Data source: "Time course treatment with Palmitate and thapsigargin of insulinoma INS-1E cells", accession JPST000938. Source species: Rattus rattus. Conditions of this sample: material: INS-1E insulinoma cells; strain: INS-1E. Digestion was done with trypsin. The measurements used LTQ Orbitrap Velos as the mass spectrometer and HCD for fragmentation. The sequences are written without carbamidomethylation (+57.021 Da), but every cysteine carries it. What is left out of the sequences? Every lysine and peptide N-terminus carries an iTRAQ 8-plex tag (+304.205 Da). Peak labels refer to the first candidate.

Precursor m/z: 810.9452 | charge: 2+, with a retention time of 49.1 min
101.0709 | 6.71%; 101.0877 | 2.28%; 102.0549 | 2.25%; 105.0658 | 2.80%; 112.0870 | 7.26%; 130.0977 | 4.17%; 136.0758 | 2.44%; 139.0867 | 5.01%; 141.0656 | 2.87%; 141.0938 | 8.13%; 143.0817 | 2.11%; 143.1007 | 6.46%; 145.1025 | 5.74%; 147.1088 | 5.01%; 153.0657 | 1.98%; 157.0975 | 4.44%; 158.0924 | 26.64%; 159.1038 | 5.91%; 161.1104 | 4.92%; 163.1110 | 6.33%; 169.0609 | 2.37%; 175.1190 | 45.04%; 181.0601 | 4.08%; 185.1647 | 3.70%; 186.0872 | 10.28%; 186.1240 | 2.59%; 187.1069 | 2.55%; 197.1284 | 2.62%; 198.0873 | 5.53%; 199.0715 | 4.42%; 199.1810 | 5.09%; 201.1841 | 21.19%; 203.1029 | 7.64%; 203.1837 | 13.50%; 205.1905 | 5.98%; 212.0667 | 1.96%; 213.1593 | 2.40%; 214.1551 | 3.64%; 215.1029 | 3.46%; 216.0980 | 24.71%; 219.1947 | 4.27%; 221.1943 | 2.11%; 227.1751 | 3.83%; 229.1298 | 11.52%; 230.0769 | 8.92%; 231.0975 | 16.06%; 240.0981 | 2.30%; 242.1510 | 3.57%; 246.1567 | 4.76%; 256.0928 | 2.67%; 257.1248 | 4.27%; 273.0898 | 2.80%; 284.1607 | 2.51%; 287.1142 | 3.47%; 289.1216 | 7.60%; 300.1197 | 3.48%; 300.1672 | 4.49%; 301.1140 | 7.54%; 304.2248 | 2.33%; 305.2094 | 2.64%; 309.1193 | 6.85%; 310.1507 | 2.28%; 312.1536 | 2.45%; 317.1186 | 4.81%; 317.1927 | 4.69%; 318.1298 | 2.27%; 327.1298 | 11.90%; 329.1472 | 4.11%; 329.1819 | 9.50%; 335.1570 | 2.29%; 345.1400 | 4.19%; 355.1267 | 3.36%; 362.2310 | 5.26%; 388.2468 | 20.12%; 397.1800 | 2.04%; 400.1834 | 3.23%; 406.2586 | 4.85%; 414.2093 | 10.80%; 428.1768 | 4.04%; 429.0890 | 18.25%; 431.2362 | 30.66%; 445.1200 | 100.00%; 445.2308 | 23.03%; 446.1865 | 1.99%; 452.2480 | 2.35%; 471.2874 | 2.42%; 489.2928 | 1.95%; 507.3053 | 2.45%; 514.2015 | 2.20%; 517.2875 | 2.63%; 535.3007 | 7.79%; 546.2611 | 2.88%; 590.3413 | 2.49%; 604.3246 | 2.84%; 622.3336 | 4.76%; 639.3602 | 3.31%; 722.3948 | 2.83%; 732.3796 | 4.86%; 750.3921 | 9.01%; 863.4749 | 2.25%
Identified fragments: 175.12 = y1 | 246.16 = y2 | 317.19 = y3 | 431.24 = y4 | 546.26 = y5 | 406.26 = b1 | 535.30 = b2 | 622.33 = b3 | 750.39 = b4 | 863.47 = b5 | 158.09 = y1-NH3 | 229.13 = y2-NH3 | 300.17 = y3-NH3 | 414.21 = y4-NH3 | 517.29 = b2-H2O | 604.32 = b3-H2O | 732.38 = b4-H2O | 507.31 = a2 | 722.39 = a4 | 257.12 = internal-NAA | 301.11 = internal-DNA | 327.13 = internal-ESQ-H2O | 329.15 = internal-VDN | 329.18 = internal-SQL | 345.14 = internal-ESQ | 400.18 = internal-VDNA | 101.07 = imm. Q | 102.05 = imm. E | 112.09 = imm. R-NH3 | 305.21 = whole tag
Proposed peptides:
#1 TESQLIVDNAAR: 99%
Error: -1.7 ppm | Explained intensity: 34% | Backbone bonds with an ion: 10 of 11 | Protein match: DNA helicase B (Helb, D4AAN8)